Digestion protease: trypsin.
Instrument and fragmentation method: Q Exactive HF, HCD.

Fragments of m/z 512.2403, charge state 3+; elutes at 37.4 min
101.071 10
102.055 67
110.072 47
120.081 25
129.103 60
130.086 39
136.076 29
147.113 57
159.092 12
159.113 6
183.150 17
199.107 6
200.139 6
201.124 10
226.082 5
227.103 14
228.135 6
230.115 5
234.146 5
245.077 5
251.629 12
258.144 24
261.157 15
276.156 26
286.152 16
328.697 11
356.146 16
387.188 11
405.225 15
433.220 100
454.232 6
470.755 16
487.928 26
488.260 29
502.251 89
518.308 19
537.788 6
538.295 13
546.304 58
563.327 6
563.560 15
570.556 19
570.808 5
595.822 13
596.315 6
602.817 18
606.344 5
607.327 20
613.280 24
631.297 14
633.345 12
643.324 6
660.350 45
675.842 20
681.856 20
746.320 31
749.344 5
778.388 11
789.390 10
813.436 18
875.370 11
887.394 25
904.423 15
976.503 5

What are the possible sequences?
REFLNEDEPEEK (99%)

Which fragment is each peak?
y1 = 147.11; y2 = 276.16; y4 = 502.25; y4(2+) = 251.63; y5 = 631.30; y6 = 746.32; y7 = 875.37; b2 = 286.15; b3 = 433.22; b4 = 546.30; b5 = 660.35; b6 = 789.39; b7 = 904.42; y1-H2O = 129.10; y1-NH3 = 130.09; y2-H2O = 258.14; y3-H2O = 387.19; y5-H2O = 613.28; b5-NH3 = 643.32; b7-NH3 = 887.39; a3 = 405.23; a4 = 518.31; int(EP-CO) = 199.11; int(LN-CO) = 200.14; int(EP) = 227.10; int(LN) = 228.14; int(ED) = 245.08; int(EPE) = 356.15; immonium E = 102.06; immonium F = 120.08